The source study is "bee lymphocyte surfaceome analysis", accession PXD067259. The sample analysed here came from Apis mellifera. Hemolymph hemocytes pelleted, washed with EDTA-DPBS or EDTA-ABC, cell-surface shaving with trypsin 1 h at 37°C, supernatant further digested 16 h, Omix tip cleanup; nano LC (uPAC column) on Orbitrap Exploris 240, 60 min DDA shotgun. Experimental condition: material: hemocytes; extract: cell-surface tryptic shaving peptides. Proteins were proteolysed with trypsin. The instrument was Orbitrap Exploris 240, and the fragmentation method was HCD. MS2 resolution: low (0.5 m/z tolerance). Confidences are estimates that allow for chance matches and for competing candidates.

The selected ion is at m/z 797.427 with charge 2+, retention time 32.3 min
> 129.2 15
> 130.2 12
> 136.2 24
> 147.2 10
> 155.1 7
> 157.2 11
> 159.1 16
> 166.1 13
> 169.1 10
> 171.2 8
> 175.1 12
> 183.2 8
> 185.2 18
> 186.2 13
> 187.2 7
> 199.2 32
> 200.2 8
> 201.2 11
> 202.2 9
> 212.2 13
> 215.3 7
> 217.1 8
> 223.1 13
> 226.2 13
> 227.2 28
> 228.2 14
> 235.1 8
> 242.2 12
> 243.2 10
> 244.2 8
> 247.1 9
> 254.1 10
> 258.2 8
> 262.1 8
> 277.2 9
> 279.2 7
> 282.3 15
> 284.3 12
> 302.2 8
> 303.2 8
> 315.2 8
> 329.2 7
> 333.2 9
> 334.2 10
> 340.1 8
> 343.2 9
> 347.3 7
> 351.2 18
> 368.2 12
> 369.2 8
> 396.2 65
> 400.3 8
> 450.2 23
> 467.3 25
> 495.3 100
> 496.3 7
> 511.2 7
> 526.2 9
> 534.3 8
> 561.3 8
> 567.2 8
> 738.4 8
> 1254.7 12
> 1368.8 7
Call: ILINSEGEIVSTYR
ID confidence: about even
Other contenders: WFVM[+15.9949]QNTSKLVPK, less likely
Matched peaks for the leading candidate:
> 129.2 15 "unknown"
> 130.2 12 "unknown"
> 136.2 24 "immonium Y"
> 147.2 10 "unknown"
> 155.1 7 "unknown"
> 157.2 11 "y1-H2O"
> 159.1 16 "unknown"
> 166.1 13 "unknown"
> 169.1 10 "unknown"
> 171.2 8 "unknown"
> 175.1 12 "y1"
> 183.2 8 "unknown"
> 185.2 18 "unknown"
> 186.2 13 "unknown"
> 187.2 7 "unknown"
> 199.2 32 "a2"
> 200.2 8 "unknown"
> 201.2 11 "unknown"
> 202.2 9 "unknown"
> 212.2 13 "unknown"
> 215.3 7 "unknown"
> 217.1 8 "unknown"
> 223.1 13 "unknown"
> 226.2 13 "unknown"
> 227.2 28 "b2"
> 228.2 14 "unknown"
> 235.1 8 "unknown"
> 242.2 12 "unknown"
> 243.2 10 "unknown"
> 244.2 8 "unknown"
> 247.1 9 "unknown"
> 254.1 10 "unknown"
> 258.2 8 "unknown"
> 262.1 8 "unknown"
> 277.2 9 "unknown"
> 279.2 7 "unknown"
> 282.3 15 "unknown"
> 284.3 12 "unknown"
> 302.2 8 "unknown"
> 303.2 8 "unknown"
> 315.2 8 "unknown"
> 329.2 7 "unknown"
> 333.2 9 "unknown"
> 334.2 10 "unknown"
> 340.1 8 "b3"
> 343.2 9 "unknown"
> 347.3 7 "unknown"
> 351.2 18 "unknown"
> 368.2 12 "unknown"
> 369.2 8 "unknown"
> 396.2 65 "unknown"
> 400.3 8 "unknown"
> 450.2 23 "unknown"
> 467.3 25 "unknown"
> 495.3 100 "unknown"
> 496.3 7 "unknown"
> 511.2 7 "unknown"
> 526.2 9 "y4"
> 534.3 8 "unknown"
> 561.3 8 "unknown"
> 567.2 8 "unknown"
> 738.4 8 "y6"
> 1254.7 12 "y11"
> 1368.8 7 "unknown"